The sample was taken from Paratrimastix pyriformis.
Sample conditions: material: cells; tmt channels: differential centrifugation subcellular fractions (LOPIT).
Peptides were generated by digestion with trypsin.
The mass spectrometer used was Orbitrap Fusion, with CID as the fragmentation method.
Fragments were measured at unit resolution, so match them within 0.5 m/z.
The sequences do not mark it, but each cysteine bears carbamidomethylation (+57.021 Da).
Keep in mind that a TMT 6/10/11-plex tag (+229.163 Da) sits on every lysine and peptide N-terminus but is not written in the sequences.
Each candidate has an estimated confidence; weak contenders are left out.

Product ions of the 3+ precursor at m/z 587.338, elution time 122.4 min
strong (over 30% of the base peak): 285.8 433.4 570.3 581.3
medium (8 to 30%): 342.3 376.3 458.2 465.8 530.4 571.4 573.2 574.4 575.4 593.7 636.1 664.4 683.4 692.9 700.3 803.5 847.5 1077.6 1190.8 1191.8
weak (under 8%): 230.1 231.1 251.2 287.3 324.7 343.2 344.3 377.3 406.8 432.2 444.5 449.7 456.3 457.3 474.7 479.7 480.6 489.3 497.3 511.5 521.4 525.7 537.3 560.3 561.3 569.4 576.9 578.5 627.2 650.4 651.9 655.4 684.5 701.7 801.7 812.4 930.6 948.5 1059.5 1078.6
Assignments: 285.8: y3(2+), 342.3: y4(2+), 376.3: y1, 377.3: y1+i, 406.8: y5(2+), 433.4: y2, 457.3: y6(2+), 458.2: b2, 465.8: b6-18(2+), 530.4: b7-18(2+), 569.4: b3-18, 570.3: y3, 571.4: y3+i, 581.3: precursor-18(3+), 651.9: y9(2+), 664.4: b9(2+), 683.4: y4 or b4-17, 692.9: b10(2+), 700.3: b4, 812.4: y5, 847.5: b5, 930.6: b6-18, 948.5: b6, 1077.6: b7, 1078.6: b7+i, 1190.8: b8, 1191.8: b8+i
Peptide: LDQ[Deamidated]LFTELHGK
How sure: good
Monoisotopic mass: 1758.9922 Da | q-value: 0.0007 | Source protein: Large subunit ribosomal protein LP2 (PAPYR_6855, A0ABQ8UFR8) | Order not fixed by the main ion series: L1-D2, Q3-L4